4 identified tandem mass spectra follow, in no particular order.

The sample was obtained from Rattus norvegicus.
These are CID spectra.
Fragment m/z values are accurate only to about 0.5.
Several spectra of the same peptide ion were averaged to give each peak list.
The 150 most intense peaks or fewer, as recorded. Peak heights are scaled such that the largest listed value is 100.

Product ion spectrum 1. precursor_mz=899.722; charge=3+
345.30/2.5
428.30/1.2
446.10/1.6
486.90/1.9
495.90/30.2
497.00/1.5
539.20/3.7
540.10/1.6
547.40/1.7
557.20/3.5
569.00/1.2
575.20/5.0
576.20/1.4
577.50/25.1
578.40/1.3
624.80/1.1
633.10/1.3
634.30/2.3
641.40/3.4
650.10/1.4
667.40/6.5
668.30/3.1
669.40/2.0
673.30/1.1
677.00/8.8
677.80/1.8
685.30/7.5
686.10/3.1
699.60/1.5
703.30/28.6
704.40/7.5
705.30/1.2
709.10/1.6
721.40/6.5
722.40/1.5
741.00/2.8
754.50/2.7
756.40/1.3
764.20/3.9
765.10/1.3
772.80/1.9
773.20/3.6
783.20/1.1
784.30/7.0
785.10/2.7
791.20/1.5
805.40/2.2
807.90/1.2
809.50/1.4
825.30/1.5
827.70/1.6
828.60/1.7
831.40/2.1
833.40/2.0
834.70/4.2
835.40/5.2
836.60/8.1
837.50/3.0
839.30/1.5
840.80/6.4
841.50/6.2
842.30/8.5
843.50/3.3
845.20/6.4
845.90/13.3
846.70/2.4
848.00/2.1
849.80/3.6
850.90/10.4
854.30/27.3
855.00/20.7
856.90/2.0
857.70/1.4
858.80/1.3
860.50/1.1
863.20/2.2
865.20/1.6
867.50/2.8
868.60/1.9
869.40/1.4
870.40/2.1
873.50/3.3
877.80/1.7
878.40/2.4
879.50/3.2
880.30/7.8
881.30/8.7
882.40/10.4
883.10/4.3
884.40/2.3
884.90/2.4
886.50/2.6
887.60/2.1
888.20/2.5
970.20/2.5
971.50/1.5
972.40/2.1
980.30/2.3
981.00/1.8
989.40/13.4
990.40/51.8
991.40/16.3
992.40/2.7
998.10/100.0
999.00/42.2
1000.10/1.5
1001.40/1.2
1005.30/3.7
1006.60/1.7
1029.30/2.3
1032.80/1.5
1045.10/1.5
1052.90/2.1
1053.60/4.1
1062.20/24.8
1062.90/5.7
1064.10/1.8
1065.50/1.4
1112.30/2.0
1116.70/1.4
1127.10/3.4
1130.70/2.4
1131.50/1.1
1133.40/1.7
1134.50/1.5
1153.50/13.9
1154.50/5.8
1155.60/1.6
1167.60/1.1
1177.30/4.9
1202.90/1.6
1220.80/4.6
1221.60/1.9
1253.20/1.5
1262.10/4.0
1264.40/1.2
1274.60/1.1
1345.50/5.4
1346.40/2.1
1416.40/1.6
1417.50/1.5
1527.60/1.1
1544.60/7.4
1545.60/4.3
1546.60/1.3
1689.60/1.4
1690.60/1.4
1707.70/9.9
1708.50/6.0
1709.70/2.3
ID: GAESTEQPDNTSQAQYPGDSSSDGLR
Posterior probability: 0.99
Modifications: none
Calculated monoisotopic mass: 2696.1434 Da
Matched intensity: 51%
Order not fixed by the main ion series: G1-E6, P8-T11, A14-Q15, P17-D19, S21-D23, G24-L25
Peaks accounted for:
345.30	y3
634.30	y6
721.40	y7
990.40	y10
495.90	y10^2
1153.50	y11
577.50	y11^2
677.00	y13^2
741.00	y14^2
784.30	y15^2
998.10	y19^2
1062.20	y20^2
575.20	b6
703.30	b7
1345.50	b13
1544.60	b15
1707.70	b16
854.30	b16^2
1262.10	b25^2
972.40	y10-18
557.20	b6-18
685.30	b7-18
576.20	b6 isotope
722.40	y7 isotope
991.40	y10 isotope
1154.50	y11 isotope
1346.40	b13 isotope
1545.60	b15 isotope
1708.50	b16 isotope

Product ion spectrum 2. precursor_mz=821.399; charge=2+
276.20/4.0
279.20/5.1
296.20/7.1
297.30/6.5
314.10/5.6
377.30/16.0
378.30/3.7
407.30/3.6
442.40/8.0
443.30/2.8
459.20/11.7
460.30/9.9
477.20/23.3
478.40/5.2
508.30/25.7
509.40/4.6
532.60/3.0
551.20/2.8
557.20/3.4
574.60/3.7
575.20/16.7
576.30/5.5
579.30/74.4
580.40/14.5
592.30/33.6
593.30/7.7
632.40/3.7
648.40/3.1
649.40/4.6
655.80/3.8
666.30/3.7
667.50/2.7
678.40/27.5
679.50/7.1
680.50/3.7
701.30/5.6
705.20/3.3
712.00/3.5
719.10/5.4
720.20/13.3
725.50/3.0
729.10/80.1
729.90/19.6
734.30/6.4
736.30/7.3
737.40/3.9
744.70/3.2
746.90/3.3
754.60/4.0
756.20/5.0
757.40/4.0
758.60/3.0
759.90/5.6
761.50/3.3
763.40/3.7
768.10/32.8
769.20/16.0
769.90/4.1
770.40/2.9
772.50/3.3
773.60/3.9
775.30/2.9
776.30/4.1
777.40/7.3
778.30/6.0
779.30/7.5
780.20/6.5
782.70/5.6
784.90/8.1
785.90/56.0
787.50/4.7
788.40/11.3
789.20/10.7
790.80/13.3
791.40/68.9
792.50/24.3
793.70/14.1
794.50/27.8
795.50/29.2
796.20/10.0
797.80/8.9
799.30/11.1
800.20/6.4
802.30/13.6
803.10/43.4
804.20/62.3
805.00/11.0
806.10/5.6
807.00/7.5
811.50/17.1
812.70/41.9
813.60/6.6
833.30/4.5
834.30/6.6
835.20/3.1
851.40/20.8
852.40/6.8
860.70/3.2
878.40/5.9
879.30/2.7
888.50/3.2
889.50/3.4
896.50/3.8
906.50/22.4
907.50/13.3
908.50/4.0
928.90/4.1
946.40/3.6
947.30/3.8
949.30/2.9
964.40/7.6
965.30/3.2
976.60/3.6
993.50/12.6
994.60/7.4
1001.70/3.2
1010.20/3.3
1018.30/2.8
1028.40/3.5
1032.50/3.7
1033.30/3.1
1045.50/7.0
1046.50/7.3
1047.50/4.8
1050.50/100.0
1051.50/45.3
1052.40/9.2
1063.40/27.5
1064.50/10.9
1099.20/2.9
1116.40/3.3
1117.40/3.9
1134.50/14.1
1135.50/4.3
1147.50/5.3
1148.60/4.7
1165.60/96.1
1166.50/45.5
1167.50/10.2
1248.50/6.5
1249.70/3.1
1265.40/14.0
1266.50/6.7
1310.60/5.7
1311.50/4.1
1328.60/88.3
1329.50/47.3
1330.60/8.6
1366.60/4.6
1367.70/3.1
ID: ANKYDGSDLVAMTTR
Posterior probability: 0.99
Modifications: none
Calculated monoisotopic mass: 1640.7828 Da
Matched intensity: 63%
Protein: Low-density lipoprotein receptor-related protein 2 (Lrp2, P98158)
Order not fixed by the main ion series: T14-R15
Peaks accounted for:
276.20	y2
377.30	y3
508.30	y4
579.30	y5
678.40	y6
791.40	y7
906.50	y8
993.50	y9
1050.50	y10
1165.60	y11
1328.60	y12
729.10	y13^2
785.90	y14^2
314.10	b3
477.20	b4
592.30	b5
649.40	b6
736.30	b7
851.40	b8
964.40	b9
1063.40	b10
1134.50	b11
1366.60	b13
888.50	y8-18
889.50	y8-17
1032.50	y10-18
1310.60	y12-18
296.20	b3-18
459.20	b4-18
575.20	b5-17
834.30	b8-17
946.40	b9-18
1045.50	b10-18
1046.50	b10-17
812.70	prec-18^2
378.30	y3 isotope
478.40	b4 isotope
509.40	y4 isotope
576.30	b5-17 isotope
580.40	y5 isotope
593.30	b5 isotope
679.50	y6 isotope
737.40	b7 isotope
792.50	y7 isotope
835.20	b8-17 isotope
852.40	b8 isotope
907.50	y8 isotope
965.30	b9 isotope
994.60	y9 isotope
1033.30	y10-18 isotope
1047.50	b10-17 isotope
1051.50	y10 isotope
1064.50	b10 isotope
1135.50	b11 isotope
1166.50	y11 isotope
1311.50	y12-18 isotope
1329.50	y12 isotope
1367.70	b13 isotope

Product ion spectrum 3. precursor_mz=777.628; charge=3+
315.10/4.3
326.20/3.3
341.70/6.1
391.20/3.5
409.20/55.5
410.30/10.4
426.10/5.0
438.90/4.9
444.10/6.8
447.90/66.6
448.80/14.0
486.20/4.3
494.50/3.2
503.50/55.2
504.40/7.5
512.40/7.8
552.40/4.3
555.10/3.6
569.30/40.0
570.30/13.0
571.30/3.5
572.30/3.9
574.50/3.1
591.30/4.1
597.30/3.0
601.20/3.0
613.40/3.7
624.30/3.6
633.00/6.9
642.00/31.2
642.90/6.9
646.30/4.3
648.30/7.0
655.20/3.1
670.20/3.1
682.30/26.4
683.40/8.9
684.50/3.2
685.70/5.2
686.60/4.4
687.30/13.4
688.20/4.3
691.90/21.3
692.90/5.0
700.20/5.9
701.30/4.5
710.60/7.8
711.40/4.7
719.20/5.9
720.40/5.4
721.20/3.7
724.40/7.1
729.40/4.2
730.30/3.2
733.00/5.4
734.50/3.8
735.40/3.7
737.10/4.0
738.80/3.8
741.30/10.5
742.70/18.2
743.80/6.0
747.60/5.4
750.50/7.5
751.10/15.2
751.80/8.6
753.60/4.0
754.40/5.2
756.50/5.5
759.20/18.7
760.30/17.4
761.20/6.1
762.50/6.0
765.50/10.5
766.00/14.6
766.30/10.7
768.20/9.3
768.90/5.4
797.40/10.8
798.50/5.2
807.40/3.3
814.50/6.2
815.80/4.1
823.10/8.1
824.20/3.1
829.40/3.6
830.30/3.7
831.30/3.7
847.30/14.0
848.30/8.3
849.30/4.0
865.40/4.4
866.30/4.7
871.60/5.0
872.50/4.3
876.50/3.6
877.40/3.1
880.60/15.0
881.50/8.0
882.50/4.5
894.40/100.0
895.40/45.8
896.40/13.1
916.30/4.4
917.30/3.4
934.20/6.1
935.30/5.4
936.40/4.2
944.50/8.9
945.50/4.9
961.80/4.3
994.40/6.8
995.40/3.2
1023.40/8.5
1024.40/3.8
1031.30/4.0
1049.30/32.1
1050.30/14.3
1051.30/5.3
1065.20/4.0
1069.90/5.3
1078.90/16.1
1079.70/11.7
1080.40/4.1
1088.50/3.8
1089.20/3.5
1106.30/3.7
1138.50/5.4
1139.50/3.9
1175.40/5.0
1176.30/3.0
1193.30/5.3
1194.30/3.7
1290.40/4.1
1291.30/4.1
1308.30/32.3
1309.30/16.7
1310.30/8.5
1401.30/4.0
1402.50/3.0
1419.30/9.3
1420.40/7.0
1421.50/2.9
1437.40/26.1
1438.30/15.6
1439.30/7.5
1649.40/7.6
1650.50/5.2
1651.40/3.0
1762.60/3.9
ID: C(+39.99)DGQKDC(+57.02)SDGSDEPDLC(+57.02)PHR
Posterior probability: 0.99
Modifications: cyclised carbamidomethylation on C1, carbamidomethylation on C7 and carbamidomethylation on C17
Calculated monoisotopic mass: 2329.8634 Da
Matched intensity: 56%
Protein: Low-density lipoprotein receptor-related protein 2 (Lrp2, P98158)
Order not fixed by the main ion series: C1-D2, G3-Q4, P18-H19
Peaks accounted for:
409.20	y3
569.30	y4
682.30	y5
797.40	y6
894.40	y7
447.90	y7^2
1023.40	y8
1138.50	y9
642.00	y11^2
742.70	y13^2
823.10	y14^2
880.60	y15^2
944.50	y16^2
691.90	y18^3
444.10	b4
687.30	b6
847.30	b7
934.20	b8
1049.30	b9
1106.30	b10
1193.30	b11
1308.30	b12
1437.40	b13
768.20	b14^2
1762.60	b16
961.80	b17^2
1078.90	b19^2
391.20	y3-18
426.10	b4-18
670.20	b6-17
916.30	b8-18
1031.30	b9-18
1290.40	b12-18
759.20	b14-17^2 or b14-18^2
410.30	y3 isotope
570.30	y4 isotope
683.40	y5 isotope
688.20	b6 isotope
798.50	y6 isotope
848.30	b7 isotope
895.40	y7 isotope
1024.40	y8 isotope
1050.30	b9 isotope
1139.50	y9 isotope
1194.30	b11 isotope
1309.30	b12 isotope
1438.30	b13 isotope

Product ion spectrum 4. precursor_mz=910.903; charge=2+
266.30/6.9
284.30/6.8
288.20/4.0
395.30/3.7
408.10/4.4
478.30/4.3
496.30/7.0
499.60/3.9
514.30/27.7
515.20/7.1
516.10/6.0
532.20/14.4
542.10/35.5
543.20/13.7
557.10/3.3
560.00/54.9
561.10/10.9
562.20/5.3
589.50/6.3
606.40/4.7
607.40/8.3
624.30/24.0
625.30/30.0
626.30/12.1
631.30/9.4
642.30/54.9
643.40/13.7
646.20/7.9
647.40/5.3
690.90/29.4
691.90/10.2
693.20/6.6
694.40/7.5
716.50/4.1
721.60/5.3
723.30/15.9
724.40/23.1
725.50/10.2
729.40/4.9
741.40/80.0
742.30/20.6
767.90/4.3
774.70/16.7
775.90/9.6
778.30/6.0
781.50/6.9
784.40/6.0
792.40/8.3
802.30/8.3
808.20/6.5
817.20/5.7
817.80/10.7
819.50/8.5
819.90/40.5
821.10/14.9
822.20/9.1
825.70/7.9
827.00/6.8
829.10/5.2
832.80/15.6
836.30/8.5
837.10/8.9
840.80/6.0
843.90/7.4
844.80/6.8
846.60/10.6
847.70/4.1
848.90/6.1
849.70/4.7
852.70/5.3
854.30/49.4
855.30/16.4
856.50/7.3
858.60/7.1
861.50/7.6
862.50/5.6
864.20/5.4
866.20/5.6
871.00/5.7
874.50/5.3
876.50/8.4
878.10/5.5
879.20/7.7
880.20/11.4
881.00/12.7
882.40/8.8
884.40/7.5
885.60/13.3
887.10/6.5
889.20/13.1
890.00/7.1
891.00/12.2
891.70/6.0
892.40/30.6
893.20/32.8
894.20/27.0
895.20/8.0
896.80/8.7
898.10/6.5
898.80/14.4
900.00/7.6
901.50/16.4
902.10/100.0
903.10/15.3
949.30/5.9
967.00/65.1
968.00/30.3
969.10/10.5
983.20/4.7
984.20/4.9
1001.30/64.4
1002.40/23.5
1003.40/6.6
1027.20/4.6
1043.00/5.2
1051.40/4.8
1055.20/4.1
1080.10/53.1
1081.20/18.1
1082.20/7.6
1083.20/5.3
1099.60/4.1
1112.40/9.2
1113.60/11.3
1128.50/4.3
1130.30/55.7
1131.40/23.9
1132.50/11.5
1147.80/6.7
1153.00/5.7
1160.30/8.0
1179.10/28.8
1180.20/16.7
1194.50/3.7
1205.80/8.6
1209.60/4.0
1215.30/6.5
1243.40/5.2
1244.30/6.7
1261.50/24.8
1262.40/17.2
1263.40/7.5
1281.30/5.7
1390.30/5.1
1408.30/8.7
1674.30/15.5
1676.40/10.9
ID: C(+39.99)ETWMEFLVQTEHK
Posterior probability: 0.99
Modifications: cyclised carbamidomethylation on C1
Calculated monoisotopic mass: 1819.7909 Da
Matched intensity: 54%
Order not fixed by the main ion series: C1-E2, Q10-T11, E12-H13
Peaks accounted for:
642.30	y5
741.40	y6
854.30	y7
1001.30	y8
1130.30	y9
1261.50	y10
631.30	y10^2
724.40	y11^2
774.70	y12^2
560.00	b4
690.90	b5
819.90	b6
967.00	b7
1080.10	b8
1179.10	b9
1408.30	b11
1674.30	b13
836.30	y7-18
984.20	y8-17
1112.40	y9-18
1243.40	y10-18
1244.30	y10-17
542.10	b4-18
1390.30	b11-18
902.10	prec-18^2
543.20	b4-18 isotope
561.10	b4 isotope
643.40	y5 isotope
691.90	b5 isotope
742.30	y6 isotope
821.10	b6 isotope
855.30	y7 isotope
968.00	b7 isotope
1002.40	y8 isotope
1081.20	b8 isotope
1131.40	y9 isotope
1180.20	b9 isotope
1262.40	y10 isotope